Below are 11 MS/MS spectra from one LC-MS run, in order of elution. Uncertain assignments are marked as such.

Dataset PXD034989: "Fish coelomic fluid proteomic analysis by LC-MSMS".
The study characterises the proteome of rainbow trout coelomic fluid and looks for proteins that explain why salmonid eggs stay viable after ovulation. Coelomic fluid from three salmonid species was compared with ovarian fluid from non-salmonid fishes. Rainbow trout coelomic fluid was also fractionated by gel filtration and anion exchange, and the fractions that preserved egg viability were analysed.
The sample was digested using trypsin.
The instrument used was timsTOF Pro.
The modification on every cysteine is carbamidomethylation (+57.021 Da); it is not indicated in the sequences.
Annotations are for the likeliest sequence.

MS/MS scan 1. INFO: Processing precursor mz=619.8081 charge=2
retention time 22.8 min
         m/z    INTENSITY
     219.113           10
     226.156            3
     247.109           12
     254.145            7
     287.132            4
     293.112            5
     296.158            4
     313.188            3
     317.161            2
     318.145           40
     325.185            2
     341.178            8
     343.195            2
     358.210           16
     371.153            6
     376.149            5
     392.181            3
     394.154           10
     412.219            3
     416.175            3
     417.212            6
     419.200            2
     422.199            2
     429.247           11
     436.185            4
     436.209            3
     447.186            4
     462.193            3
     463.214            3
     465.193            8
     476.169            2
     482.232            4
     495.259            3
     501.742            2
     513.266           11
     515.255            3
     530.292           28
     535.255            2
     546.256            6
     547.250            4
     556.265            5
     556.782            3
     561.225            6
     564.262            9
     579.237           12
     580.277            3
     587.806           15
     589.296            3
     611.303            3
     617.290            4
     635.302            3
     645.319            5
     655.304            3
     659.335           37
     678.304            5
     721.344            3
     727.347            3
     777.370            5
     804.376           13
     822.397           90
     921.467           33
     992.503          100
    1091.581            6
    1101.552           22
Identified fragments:
358.210 y3 +NPK
429.247 y4 +A
530.292 y5 +T
659.335 y6 +E
822.397 y7 +Y
921.467 y8 +V
992.503 y9 +A
1091.581 y10 +V
247.109 b2 +M(ox)V
318.145 b3 +A
417.212 b4 +V
580.277 b5 +Y
226.156 y2-18
341.178 y3-17
412.219 y4-17
513.266 y5-17
804.376 y7-18
645.319 b6-64
219.113 a2
587.806 parent-64^2
611.303 parent-17^2
287.132 int TAN
293.112 int YE
392.181 int VYE
416.175 int ETAN
465.193 int YETA
Best hit: M(ox)VAVYETANPK [99%]
Explained intensity: 73% | Measured neutral mass: 1237.602 Da

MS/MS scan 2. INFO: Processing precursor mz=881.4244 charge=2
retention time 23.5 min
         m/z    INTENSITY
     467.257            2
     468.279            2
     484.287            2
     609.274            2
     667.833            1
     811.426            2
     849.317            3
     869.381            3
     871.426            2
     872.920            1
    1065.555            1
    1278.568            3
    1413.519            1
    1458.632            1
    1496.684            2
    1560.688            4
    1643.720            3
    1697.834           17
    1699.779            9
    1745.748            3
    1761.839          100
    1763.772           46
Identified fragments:
1278.568 y12
484.287 b4
811.426 b7 +PTE
467.257 b4-17
872.920 parent-17^2
1761.839 parent
Best hit: KQLNPTETGEM(ox)VAGDR [60%]
Measured neutral mass: 1760.834 Da

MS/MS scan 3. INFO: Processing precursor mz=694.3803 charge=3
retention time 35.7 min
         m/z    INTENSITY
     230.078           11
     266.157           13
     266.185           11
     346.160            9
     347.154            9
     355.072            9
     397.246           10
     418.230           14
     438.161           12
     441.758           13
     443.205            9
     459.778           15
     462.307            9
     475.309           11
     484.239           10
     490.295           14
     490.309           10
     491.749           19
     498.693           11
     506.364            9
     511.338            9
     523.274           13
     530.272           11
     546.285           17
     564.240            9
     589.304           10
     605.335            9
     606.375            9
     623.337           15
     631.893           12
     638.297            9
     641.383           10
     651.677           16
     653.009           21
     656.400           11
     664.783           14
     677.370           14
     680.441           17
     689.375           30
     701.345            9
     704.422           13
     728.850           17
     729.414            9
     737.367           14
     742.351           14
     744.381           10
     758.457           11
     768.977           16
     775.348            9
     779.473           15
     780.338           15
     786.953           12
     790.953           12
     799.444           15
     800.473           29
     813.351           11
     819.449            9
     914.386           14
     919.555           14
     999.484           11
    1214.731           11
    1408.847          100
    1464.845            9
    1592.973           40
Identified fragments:
680.441 y6
459.778 y8^2 +TH
704.422 y13^2
1592.973 y15 +GK
230.078 b2 +DN
701.345 b13^2
800.473 y7-17
Best hit: DNVCGKPPPVVTHAVIIHK [90%]
Explained intensity: 15% | Source protein: Complement factor H-like (LOC115170075, A0A674CVR4) | Measured neutral mass: 2080.119 Da

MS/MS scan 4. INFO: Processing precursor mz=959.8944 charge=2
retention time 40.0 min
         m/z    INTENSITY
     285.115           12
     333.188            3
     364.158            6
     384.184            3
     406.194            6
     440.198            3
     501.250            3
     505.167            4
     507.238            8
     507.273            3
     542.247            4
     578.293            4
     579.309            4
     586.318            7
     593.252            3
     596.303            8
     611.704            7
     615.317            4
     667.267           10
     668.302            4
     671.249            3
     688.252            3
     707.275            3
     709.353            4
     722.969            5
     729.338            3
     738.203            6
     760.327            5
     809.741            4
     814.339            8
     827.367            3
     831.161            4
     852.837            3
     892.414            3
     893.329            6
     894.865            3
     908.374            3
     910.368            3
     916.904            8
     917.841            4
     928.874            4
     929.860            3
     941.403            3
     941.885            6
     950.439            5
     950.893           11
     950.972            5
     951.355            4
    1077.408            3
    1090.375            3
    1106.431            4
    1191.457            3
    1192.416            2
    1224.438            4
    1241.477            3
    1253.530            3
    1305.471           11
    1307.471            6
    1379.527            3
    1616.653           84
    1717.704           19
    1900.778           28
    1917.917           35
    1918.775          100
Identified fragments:
406.194 y4
507.238 y5 +T
667.267 y6 +C
814.339 y7 +F
1305.471 y11
1616.653 y14 +PTI
1717.704 y15 +T
729.338 b8
1241.477 y11-64
285.115 b4-18
596.303 b7-18
950.893 parent-18^2
1918.775 parent
542.247 int PTIDD
Best hit: GGSTPTIDDNM(ox)FCTGDSK [90%]
Explained intensity: 53% | Measured neutral mass: 1917.774 Da

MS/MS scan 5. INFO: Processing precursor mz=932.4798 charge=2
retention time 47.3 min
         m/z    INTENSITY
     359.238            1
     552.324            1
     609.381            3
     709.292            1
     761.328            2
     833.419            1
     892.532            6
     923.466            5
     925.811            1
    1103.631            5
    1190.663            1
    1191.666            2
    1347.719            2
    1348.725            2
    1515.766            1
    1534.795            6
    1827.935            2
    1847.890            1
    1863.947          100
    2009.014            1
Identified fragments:
359.238 y3 +ALR
609.381 y5 +HL
892.532 y8 +PSV
1103.631 y10 +PN
552.324 y10^2
1190.663 y11 +S
1348.725 y13 +GT
1534.795 y15 +GE
761.328 b8
923.466 parent-18^2
1863.947 parent
1191.666 y11+i
Best hit: SLEGEGTSPNPSVHLALR [90%]
Explained intensity: 92% | Measured neutral mass: 1862.945 Da

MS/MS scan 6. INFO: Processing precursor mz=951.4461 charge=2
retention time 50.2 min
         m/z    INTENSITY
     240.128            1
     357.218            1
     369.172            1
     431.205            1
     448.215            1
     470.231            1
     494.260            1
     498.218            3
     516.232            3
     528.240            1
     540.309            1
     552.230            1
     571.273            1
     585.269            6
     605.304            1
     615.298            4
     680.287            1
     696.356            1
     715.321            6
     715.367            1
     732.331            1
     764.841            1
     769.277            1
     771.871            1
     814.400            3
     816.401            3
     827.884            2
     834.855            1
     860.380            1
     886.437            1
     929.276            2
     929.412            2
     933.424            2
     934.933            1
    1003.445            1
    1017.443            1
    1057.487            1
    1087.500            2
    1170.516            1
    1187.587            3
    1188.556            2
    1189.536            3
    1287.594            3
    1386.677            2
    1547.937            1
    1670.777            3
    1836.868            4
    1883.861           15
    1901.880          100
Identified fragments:
448.215 y4
585.269 y5 +H
1057.487 y9
1287.594 y11 +VM
1386.677 y12 +V
516.232 b5
615.298 b6 +V
1087.500 b10
1170.516 y10-18
827.884 y15-17^2
498.218 b5-18
696.356 b7-18
1901.880 parent
Best hit: ETGEVVVMNQVMHDGTR [90%]
Explained intensity: 64% | Measured neutral mass: 1900.878 Da
Probable co-eluting peptide: TEENLQVASFTYSHM(ox)K, charge 2, m/z 950.93; its peaks: y3 431.205, b6 715.321, b7 814.400, y7 929.412, y14 1670.777

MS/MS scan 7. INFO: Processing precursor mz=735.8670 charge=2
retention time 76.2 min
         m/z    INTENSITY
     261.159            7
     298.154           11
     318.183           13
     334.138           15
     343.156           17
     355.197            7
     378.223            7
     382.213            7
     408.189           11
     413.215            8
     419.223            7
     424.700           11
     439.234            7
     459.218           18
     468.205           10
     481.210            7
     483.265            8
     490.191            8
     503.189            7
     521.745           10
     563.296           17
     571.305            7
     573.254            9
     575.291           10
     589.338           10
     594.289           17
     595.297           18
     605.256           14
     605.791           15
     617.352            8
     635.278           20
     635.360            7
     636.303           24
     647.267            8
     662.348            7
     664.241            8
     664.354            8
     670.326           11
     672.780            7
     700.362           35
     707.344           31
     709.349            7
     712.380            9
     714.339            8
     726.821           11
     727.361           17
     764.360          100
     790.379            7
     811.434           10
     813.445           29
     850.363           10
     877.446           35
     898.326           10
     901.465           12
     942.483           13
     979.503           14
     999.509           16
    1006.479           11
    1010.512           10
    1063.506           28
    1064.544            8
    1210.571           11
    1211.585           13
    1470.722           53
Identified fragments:
408.189 y4
636.303 y6 +LD
707.344 y7 +A
764.360 y8 +G
877.446 y9 +I
439.234 y9^2
1006.479 y10 +E
1063.506 y11 +G
1210.571 y12 +F
605.791 y12^2
261.159 b2 +LF
594.289 b5 +FGE
334.138 y3-17
459.218 y5-64
700.362 y8-64
813.445 y9-64
942.483 y10-64
999.509 y11-64
670.326 y13-18^2
727.361 parent-17^2
1470.722 parent
481.210 int FFGE
1211.585 y12+i
Best hit: LFFGEIGALDGGM(ox)K [99%]
Explained intensity: 57% | Measured neutral mass: 1469.719 Da

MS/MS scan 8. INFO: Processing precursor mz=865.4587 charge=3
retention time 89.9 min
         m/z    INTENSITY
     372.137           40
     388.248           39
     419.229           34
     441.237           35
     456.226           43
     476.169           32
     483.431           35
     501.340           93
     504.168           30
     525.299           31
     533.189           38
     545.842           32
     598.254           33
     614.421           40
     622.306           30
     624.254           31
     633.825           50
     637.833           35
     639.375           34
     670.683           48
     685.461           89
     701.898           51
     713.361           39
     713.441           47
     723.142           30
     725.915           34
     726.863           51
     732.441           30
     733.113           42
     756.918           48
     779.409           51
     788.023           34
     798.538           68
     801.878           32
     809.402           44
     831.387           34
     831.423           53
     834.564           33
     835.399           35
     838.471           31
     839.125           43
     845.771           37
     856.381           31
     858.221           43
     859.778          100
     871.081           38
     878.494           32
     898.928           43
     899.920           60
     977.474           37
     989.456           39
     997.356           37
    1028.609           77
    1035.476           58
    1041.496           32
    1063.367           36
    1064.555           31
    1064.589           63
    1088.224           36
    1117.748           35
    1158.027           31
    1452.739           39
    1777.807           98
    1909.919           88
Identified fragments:
388.248 y3 +QLK
501.340 y4 +I
614.421 y5 +L
685.461 y6 +A
798.538 y7 +L
878.494 b8
1064.589 b10 +SV
633.825 b12^2 +SD
1452.739 b13 +W
726.863 b13^2
898.928 b16^2 +DND
1909.919 b17 +L
713.361 y12-18^2
1064.555 y19-18^2
859.778 parent-17^3
Best hit: VVLHPGFQSVSDWDNDLALIQLK [90%]
Explained intensity: 31% | Measured neutral mass: 2593.354 Da

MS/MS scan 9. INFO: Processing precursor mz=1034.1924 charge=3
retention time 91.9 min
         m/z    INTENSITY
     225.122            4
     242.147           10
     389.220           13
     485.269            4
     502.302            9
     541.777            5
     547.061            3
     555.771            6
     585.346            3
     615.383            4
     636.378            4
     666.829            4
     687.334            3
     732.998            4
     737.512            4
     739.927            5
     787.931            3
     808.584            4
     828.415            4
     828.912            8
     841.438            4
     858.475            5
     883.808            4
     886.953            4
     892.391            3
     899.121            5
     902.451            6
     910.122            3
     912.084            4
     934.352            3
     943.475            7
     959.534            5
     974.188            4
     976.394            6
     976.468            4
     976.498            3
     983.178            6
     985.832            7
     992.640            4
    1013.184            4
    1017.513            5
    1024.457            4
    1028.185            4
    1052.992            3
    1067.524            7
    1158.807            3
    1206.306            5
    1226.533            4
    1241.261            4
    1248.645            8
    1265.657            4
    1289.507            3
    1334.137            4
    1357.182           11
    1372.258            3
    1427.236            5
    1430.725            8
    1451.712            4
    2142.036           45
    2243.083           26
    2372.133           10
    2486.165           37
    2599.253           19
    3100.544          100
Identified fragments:
828.415 y14^2
2142.036 y18
2243.083 y19 +T
2372.133 y20 +E
2486.165 y21 +N
2599.253 y22 +L
242.147 b2 +LQ
389.220 b3 +F
502.302 b4 +L
615.383 b5 +L
858.475 b7 +NE
959.534 b8 +T
225.122 b2-17
485.269 b4-17
841.438 b7-17
1028.185 parent-18^3
3100.544 parent
Best hit: LQFLLNETPQNFPDIMHQAPLYDTVR [90%]
Explained intensity: 58% | Measured neutral mass: 3099.555 Da

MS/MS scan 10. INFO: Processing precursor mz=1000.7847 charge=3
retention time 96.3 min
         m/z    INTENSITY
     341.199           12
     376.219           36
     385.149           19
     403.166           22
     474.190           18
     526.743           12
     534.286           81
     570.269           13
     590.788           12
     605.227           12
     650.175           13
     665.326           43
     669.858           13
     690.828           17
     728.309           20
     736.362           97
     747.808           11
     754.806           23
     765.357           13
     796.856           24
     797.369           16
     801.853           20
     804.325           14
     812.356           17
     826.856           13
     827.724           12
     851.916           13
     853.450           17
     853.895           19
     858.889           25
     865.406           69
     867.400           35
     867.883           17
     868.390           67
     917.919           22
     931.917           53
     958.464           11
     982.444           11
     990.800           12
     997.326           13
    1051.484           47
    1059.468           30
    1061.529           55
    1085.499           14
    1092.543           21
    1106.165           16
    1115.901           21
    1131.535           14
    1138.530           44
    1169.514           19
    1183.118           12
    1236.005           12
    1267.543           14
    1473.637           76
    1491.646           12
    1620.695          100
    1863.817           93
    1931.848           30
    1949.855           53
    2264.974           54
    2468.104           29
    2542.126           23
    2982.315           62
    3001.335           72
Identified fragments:
376.219 y3 +TQK
534.286 y5 +SA
665.326 y6 +M
736.362 y7 +A
865.406 y8 +E
1051.484 y9 +W
1138.530 y10 +S
1267.543 y11 +E
690.828 y12^2 +I
2542.126 y22
1085.499 b10
1473.637 b13 +LCD
1620.695 b14 +F
867.400 b15^2 +I
931.917 b16^2 +E
1949.855 b17 +S
2264.974 b19 +WE
2468.104 y21-17
590.788 b11-18^2
728.309 b13-18^2
801.853 b14-18^2
1931.848 b17-18
1059.468 b18-18^2
Best hit: LETDGTMHVTLCDFIESWEAMSATQK [90%]
Explained intensity: 52% | Measured neutral mass: 2999.332 Da

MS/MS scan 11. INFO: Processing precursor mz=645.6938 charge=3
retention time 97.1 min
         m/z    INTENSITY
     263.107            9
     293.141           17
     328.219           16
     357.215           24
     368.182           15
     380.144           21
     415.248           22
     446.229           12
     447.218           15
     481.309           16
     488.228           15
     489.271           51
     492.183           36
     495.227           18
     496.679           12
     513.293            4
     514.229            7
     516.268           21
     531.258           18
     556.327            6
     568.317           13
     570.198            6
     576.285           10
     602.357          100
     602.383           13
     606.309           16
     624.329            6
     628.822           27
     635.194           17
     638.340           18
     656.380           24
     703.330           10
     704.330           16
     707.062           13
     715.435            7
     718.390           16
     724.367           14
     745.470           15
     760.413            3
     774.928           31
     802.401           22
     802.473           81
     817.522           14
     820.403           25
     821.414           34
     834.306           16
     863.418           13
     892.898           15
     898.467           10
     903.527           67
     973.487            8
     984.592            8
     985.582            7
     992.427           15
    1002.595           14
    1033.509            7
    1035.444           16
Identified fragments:
489.271 y4
602.357 y5 +I
715.435 y6 +I
802.473 y7 +S
903.527 y8 +T
1002.595 y9 +V
820.403 b7
984.592 y9-18
985.582 y9-17
802.401 b7-18
380.144 int DTY
Best hit: VDLLDTYIVTSIIVTNR [90%]
Explained intensity: 37% | Source protein: Si:ch211-215k15.4 (LOC115176720, A0A674DYS2) | Measured neutral mass: 1934.060 Da